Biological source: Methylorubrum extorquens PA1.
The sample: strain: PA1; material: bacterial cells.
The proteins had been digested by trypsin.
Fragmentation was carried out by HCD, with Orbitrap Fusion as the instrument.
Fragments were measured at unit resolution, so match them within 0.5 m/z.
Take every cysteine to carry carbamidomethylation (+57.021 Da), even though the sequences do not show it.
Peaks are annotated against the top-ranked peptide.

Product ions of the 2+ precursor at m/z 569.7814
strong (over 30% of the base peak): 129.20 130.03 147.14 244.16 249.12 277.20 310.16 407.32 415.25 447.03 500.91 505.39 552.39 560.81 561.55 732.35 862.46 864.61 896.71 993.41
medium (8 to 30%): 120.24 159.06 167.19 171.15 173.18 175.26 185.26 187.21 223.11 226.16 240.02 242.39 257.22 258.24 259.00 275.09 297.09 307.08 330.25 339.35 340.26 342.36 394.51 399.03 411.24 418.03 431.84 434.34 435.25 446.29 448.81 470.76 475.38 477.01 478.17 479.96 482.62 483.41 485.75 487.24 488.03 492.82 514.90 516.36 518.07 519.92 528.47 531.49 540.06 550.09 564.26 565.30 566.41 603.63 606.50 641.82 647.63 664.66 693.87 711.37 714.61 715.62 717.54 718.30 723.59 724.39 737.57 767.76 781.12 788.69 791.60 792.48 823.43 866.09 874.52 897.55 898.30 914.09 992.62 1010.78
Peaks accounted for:
m/z 129.20: y1-H2O
m/z 560.81: p-H2O(2+)
m/z 864.61: b7
m/z 862.46: y7
m/z 249.12: a2
m/z 147.14: y1
m/z 277.20: b2
m/z 257.22: y2-H2O
m/z 992.62: b8
m/z 275.09: y2
m/z 791.60: y6
m/z 330.25: b3-H2O
Proposed peptide: FEACLKDQK (prob. 0.65); or EYRGPEPYK (prob. 0.10)
Observed mass: 1137.548 Da